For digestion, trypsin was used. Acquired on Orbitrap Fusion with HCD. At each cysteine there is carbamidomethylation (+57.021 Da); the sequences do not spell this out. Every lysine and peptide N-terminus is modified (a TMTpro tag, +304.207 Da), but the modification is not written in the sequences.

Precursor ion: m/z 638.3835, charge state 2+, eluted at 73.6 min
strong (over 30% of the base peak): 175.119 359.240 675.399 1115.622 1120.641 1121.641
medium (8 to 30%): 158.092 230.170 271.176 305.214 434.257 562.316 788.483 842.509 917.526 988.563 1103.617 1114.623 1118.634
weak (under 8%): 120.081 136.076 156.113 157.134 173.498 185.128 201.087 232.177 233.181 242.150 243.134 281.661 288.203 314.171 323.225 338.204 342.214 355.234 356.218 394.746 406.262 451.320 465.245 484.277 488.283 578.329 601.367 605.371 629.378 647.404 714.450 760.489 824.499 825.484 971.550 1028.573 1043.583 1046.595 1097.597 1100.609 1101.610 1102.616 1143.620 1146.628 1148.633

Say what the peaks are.
157.134 [internal AL-CO]; 158.092 [y1-NH3]; 175.119 [y1]; 185.128 [internal AL]; 201.087 [internal EA]; 242.150 [internal QL]; 243.134 [internal LE]; 271.176 [y2-NH3]; 288.203 [y2]; 305.214 [cleaved tag]; 314.171 [internal LEA]; 342.214 [y3-NH3]; 355.234 [internal QLL]; 356.218 [internal LLE]; 359.240 [y3]; 406.262 [a1]; 434.257 [b1]; 484.277 [internal QLLE]; 488.283 [y4]; 562.316 [b2]; 601.367 [y5]; 629.378 [prec-H2O++]; 647.404 [a3]; 675.399 [b3]; 714.450 [y6]; 760.489 [a4]; 788.483 [b4]; 824.499 [y7-H2O]; 825.484 [y7-NH3]; 842.509 [y7]; 917.526 [b5]; 988.563 [b6]

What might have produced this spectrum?
EQLLEALR, very high, 99%

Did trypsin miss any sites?
No, none.